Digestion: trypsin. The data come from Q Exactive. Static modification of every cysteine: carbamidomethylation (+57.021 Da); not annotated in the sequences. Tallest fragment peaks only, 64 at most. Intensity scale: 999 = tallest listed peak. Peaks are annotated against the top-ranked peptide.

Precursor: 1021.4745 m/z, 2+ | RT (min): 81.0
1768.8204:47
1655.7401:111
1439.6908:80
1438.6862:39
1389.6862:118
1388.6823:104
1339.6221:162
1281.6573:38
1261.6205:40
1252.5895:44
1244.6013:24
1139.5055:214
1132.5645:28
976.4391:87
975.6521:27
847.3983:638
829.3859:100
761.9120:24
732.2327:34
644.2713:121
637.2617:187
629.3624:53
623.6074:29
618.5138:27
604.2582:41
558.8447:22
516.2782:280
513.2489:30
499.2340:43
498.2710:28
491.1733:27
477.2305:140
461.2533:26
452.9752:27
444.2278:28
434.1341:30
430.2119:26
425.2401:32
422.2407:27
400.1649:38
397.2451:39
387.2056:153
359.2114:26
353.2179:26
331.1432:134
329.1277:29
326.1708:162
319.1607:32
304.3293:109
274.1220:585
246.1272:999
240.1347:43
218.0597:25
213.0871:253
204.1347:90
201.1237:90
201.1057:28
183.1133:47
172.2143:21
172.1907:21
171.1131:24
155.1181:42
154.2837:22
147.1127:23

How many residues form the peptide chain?
Length: 18 residues.

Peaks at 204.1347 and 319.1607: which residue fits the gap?
Gap: 115.0260 | Match: aspartate (D) | Residue mass: 115.0269

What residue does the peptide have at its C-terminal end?
Residue: lysine (K).

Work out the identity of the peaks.
y1 at 147.1127 | internal IG at 171.1131 | internal SI-H2O at 183.1133 | internal SI at 201.1237 | y2 at 204.1347 | internal GC at 218.0597 | a2 at 246.1272 | b2 at 274.1220 | y3 at 319.1607 | internal IGC at 331.1432 | a3 at 359.2114 | b3 at 387.2056 | internal IGCV at 430.2119 | internal CGTD at 434.1341 | b4 at 444.2278 | y5 at 477.2305 | b5 at 604.2582 | y6 at 637.2617 | internal PLCGTD at 644.2713 | y8-H2O at 829.3859 | y8 at 847.3983 | y9 at 976.4391 | y10 at 1139.5055 | y11 at 1252.5895 | y12 at 1339.6221 | y13 at 1438.6862 | y15 at 1655.7401 | y16 at 1768.8204

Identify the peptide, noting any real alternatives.
CIIGCVSIYEPLCGTDGK
ID confidence: firm
Other candidates: none found

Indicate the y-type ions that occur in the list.
y1, y2, y3, y5, y6, y8, y9, y10, y11, y12, y13, y15 and y16.

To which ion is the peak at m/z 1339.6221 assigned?
Peak at m/z 1339.6221, assigned y12: the last 12 residues (SIYEPLCGTDGK), charge 1+.